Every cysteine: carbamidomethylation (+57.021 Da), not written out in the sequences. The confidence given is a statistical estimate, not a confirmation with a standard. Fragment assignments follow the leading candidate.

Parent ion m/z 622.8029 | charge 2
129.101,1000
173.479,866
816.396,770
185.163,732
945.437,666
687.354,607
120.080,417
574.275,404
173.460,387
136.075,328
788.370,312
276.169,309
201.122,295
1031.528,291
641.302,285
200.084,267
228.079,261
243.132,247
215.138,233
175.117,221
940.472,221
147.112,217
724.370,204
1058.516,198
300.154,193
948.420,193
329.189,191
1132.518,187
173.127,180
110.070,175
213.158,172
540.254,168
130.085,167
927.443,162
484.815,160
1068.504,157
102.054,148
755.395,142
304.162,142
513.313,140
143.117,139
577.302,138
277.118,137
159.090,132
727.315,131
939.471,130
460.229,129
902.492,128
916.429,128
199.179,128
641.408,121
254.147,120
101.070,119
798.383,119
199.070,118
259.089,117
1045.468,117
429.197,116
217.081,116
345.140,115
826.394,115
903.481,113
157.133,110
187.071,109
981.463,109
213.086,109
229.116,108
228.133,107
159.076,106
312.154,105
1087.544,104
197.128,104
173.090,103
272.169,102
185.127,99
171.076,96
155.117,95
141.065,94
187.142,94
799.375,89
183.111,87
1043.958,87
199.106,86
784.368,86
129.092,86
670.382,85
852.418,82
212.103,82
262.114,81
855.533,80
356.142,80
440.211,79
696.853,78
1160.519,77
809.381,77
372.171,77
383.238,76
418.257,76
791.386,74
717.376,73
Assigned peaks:
* 175.117 = y1 +R
* 272.169 = y2 +P
* 329.189 = y3 +G
* 460.229 = y4 +M
* 574.275 = y5 +N
* 687.354 = y6 +L
* 816.396 = y7 +E
* 945.437 = y8 +E
* 1058.516 = y9 +L
* 187.071 = b2 +AD
* 300.154 = b3 +L
* 429.197 = b4 +E
* 798.383 = y7-H2O
* 799.375 = y7-NH3
* 159.076 = a2
* 372.171 = int(LEE)
* 102.054 = immonium E
Proposed sequence: ADLEELNMGPR, 99%
PTMs: none | Elemental formula: C51H85N15O19S | Calculated monoisotopic mass: 1243.5867 Da | Precursor mass error: +3.7 ppm | Explained intensity: 23% | Backbone bonds with an ion: 9 of 10 | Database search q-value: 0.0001 | Order not shown by the fragments: A1-D2

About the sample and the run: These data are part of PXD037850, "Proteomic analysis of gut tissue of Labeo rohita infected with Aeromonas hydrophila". Sample source (organism): Labeo rohita. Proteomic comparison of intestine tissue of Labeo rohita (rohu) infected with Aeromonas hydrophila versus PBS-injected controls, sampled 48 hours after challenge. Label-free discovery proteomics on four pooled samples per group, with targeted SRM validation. Conditions of this sample: material: intestine tissue; treatment: vehicle (PBS injection); time: 48 hours post infection. Digestion was done with trypsin. The instrument was Orbitrap Fusion, and the fragmentation method was HCD.